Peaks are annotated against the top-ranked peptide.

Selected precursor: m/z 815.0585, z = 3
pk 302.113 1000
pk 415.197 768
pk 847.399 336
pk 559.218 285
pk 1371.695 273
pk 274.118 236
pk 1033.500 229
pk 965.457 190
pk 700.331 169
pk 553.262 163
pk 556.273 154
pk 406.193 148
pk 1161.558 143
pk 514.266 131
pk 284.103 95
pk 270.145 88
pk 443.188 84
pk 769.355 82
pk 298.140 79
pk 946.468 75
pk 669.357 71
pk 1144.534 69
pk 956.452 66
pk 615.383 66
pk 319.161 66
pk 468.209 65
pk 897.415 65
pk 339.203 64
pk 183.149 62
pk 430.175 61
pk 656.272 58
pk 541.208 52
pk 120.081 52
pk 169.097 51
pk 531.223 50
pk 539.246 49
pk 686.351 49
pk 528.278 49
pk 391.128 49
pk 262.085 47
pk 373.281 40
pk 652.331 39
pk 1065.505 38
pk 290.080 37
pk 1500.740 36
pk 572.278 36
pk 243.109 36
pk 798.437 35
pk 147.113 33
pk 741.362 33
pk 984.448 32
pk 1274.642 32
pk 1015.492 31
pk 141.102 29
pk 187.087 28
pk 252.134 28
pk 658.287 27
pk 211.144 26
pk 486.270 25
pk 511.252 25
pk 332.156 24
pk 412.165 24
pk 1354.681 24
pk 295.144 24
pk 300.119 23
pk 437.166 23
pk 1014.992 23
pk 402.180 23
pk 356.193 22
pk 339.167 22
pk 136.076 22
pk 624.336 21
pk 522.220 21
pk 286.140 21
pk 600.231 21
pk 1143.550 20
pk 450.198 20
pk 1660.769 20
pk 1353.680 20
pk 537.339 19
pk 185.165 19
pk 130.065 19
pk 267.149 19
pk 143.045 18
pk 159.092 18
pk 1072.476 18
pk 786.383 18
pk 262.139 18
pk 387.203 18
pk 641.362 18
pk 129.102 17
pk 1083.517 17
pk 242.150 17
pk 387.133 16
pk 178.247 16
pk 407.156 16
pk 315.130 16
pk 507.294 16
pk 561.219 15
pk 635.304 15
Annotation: imm F = 120.081, y1-H2O = 129.102, internal PA-CO = 141.102, y1 = 147.113, imm W = 159.092, internal PA = 169.097, internal PI-CO = 183.149, internal PI = 211.144, internal IQ = 242.150, internal PAT-H2O = 252.134, internal TC[Carbamidomethyl] = 262.085, y2 = 262.139, internal FF-CO = 267.149, internal PAT = 270.145, a2 = 274.118, b2-H2O = 284.103, internal C[Carbamidomethyl]E = 290.080, internal FF = 295.144, b2 = 302.113, y3 = 319.161, internal PIQ = 339.203, internal C[Carbamidomethyl]EP = 387.133, a3 = 387.203, internal TC[Carbamidomethyl]E = 391.128, y4 = 406.193, internal FSGD = 407.156, b3 = 415.197, internal PATC[Carbamidomethyl] = 430.175, a4 = 486.270, b4 = 514.266, y5 = 553.262, internal PATC[Carbamidomethyl]E = 559.218, y10-H2O++ = 572.278, internal PATC[Carbamidomethyl]EP = 656.272, y12++ = 686.351, y6 = 700.331, y7 = 847.399, y8 = 946.468, y17-H2O++ = 956.452, y17++ = 965.457, y18++ = 1014.992, y9-H2O = 1015.492, y9 = 1033.500, b9 = 1072.476, y10-H2O = 1143.550, y10-NH3 = 1144.534, y10 = 1161.558, y11 = 1274.642, y12-H2O = 1353.680, y12-NH3 = 1354.681, y12 = 1371.695, y13 = 1500.740, y14 = 1660.769
Match: DWLVPATC[Carbamidomethyl]EPIQSVFFFSGDK (secure)
Formula: C114H163N25O33S
Protein match: Vitronectin (VTN, P04004)
Protein's organism: Homo sapiens
Neutral mass: 2442.154 Da
Cleavage: one end was not made by the enzyme
Residues whose order the peaks leave open: D1-W2, P5-T7

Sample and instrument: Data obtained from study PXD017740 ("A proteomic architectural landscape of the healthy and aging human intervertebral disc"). The biological source of the sample is Homo sapiens. The protein sample was treated with trypsin for digestion. Tandem mass spectra were obtained on Orbitrap Fusion Lumos by means of HCD fragmentation.